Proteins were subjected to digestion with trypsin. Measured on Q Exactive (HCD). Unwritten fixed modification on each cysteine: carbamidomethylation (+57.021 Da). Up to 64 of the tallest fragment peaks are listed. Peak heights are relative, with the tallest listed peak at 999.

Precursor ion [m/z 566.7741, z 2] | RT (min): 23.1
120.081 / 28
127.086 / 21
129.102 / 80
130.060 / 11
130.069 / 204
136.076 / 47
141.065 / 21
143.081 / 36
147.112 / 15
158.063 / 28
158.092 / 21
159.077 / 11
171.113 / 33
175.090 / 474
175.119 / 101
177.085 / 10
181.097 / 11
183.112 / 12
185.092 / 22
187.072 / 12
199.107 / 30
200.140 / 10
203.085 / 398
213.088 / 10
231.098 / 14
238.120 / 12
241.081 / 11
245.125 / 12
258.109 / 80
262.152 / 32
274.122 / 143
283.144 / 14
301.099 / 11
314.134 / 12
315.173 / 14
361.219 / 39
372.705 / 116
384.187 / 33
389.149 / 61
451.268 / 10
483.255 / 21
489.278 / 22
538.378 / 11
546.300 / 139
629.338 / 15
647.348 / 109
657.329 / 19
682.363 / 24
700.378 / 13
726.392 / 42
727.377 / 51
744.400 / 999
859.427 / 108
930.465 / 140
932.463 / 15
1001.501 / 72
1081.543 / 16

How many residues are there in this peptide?
Residues: 11.

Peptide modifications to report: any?
No modification to report.

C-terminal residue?
R (arginine).

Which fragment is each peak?
* 175.119 = y1
* 262.152 = y2
* 361.219 = y3
* 489.278 = y4
* 546.300 = y5
* 647.348 = y6
* 744.400 = y7
* 372.705 = y7++
* 859.427 = y8
* 930.465 = y9
* 1001.501 = y10
* 203.085 = b2
* 274.122 = b3
* 389.149 = b4
* 158.092 = y1-NH3
* 245.125 = y2-NH3
* 629.338 = y6-H2O
* 315.173 = y6-H2O++
* 726.392 = y7-H2O
* 727.377 = y7-NH3
* 175.090 = a2
* 141.065 = int TG-H2O
* 143.081 = int AA
* 159.077 = int TG
* 171.113 = int PT-CO
* 181.097 = int PT-H2O
* 185.092 = int DP-CO
* 187.072 = int AD
* 199.107 = int PT
* 213.088 = int DP
* 258.109 = int AAD
* 314.134 = int DPT
* 384.187 = int PTGQ
* 483.255 = int PTGQV

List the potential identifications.
MAADPTGQVSR
Confidence in the match: 99%

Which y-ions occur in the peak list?
y1, y2, y3, y4, y5, y6, y7, y8, y9 and y10.

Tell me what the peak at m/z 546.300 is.
m/z 546.300 is y5: the last 5 residues (GQVSR), charge 1+.

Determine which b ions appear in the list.
b2, b3 and b4.